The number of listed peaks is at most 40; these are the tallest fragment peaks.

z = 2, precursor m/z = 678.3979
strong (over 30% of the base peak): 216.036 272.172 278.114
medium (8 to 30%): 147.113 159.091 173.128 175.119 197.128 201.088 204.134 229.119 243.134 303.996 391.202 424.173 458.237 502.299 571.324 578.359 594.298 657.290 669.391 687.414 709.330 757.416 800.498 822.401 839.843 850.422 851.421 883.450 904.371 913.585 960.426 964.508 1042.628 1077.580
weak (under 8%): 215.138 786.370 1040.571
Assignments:
m/z 147.113: y1
m/z 201.088: b2
m/z 204.134: y2
m/z 502.299: y5
m/z 578.359: y10++
m/z 687.414: y6
m/z 800.498: y7
m/z 913.585: y8
m/z 1042.628: y9
Potential peptides:
* EALELLK(cam)NAIGK: 90%
PTMs: carbamidomethylation on K7; Error: -0.6 ppm; Intensity explained: 22%; Backbone bonds with an ion: 8 of 11; Protein: Alpha-enolase (ENO1, Q9XSJ4); Organism: Bos taurus; Observed mass: 1354.781 Da

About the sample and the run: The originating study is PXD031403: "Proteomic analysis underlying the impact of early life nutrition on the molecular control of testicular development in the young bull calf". The biological material was derived from Bos taurus. Conditions of this sample: material: testes parenchyma. Enzyme: trypsin. Instrument: Q Exactive, HCD.